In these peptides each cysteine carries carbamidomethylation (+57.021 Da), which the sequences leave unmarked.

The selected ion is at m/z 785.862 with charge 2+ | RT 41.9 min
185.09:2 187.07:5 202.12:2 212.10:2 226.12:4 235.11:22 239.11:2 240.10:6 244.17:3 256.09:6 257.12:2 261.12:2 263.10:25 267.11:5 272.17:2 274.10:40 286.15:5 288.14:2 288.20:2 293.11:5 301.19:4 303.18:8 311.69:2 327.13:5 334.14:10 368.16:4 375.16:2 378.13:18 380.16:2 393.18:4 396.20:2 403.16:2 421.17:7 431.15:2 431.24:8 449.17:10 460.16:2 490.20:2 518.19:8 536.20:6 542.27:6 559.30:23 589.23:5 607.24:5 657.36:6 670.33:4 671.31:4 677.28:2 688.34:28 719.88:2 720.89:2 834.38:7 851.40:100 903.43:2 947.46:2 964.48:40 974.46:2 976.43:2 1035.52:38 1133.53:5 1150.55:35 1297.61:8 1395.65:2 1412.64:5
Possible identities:
* SADFDAIYEQQQR (firm)
Chemical formula: C67H99N19O25 | Monoisotopic mass: 1569.7059 Da | Share of listed intensity explained: 86% | Bond coverage: 10 of 12 | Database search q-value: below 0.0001 | From protein: DNA/RNA-binding protein Alba-like domain-containing protein (LMXM_13_0450, E9AP69) | Organism: Leishmania mexicana
Annotation:
int. AD	187.07
int. DF-CO	235.11
b3-H2O	256.09
int. QQ	257.12
int. DF	263.10
b3	274.10
y2-NH3	286.15
int. YE	293.11
y2	303.18
int. ADF	334.14
int. DFD	378.13
a4	393.18
b4-H2O	403.16
b4	421.17
y3	431.24
int. ADFD	449.17
b5-H2O	518.19
b5	536.20
y4-NH3	542.27
y4	559.30
b6-H2O	589.23
b6	607.24
y5-H2O	670.33
y5-NH3	671.31
y5	688.34
y6-NH3	834.38
y6	851.40
y7-NH3	947.46
y7	964.48
y8	1035.52
y9-NH3	1133.53
y9	1150.55
y10	1297.61
y11	1412.64

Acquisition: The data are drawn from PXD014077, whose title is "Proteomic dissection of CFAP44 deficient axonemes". The specimen is from Leishmania mexicana MHOM/GT/2001/U1103. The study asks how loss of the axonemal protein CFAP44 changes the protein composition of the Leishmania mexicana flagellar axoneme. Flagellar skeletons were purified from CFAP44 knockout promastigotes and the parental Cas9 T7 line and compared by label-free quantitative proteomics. Conditions of this sample: strain: MHOM/GT/2001/U1103 Cas9 T7; material: flagellar skeletons (axonemes) of promastigotes; genotype: parental (Cas9 T7); extract: detergent- and salt-insoluble flagellar skeleton fraction. For digestion, trypsin was used. Instrument and fragmentation method: Q Exactive, HCD.